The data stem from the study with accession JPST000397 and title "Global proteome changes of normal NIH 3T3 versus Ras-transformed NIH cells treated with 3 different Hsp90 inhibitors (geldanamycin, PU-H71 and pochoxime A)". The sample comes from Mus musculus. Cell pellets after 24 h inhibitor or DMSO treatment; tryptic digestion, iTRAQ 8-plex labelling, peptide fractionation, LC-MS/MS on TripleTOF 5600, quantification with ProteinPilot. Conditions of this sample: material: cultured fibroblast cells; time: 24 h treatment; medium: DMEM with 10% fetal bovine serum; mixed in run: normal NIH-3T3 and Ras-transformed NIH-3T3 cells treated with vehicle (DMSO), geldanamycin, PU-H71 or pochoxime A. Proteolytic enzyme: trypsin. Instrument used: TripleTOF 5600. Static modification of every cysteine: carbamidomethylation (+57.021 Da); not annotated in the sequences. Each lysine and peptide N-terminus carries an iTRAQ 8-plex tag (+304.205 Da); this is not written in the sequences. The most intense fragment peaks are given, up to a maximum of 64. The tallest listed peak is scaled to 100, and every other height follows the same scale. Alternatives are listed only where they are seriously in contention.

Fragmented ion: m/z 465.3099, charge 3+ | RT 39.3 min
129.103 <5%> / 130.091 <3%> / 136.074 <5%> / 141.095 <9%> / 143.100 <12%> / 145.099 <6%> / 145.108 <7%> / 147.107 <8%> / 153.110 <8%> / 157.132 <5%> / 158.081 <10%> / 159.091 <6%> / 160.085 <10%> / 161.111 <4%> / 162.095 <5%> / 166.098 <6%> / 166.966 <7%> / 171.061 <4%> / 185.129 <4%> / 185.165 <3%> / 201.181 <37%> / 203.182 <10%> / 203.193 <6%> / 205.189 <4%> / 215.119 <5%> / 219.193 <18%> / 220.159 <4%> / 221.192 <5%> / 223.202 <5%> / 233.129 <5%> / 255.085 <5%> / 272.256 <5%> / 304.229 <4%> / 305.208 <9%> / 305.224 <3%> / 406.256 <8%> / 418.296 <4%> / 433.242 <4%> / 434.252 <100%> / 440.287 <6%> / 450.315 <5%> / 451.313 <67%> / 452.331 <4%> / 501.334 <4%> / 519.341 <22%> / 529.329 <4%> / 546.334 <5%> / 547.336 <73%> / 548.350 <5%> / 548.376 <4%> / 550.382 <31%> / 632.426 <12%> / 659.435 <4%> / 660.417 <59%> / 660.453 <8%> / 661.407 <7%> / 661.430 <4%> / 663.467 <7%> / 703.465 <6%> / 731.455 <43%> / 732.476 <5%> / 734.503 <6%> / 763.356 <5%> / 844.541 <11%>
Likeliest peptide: ELLALVK
Match probability: 0.99
PTMs: only the fixed ones; Chemical formula: C51[13C]14H116N14[15N]2O16; Calculated monoisotopic mass: 1392.9166 Da; Bond coverage: 6 of 6; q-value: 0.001; Protein's organism: Mus musculus; Order taken from the database: none
Fragment matches:
  434.252 b1+
  547.336 b2+
  451.313 y1+
  660.417 b3+
  731.455 b4+
  550.382 y2+
  519.341 a2+
  632.426 a3+
  844.541 b5+
  305.208 intact tag
  406.256 a1+
  663.467 y3+
  703.465 a4+
  734.503 y4+
  157.132 internal LA-CO
  529.329 b2-H2O+
  185.129 internal LA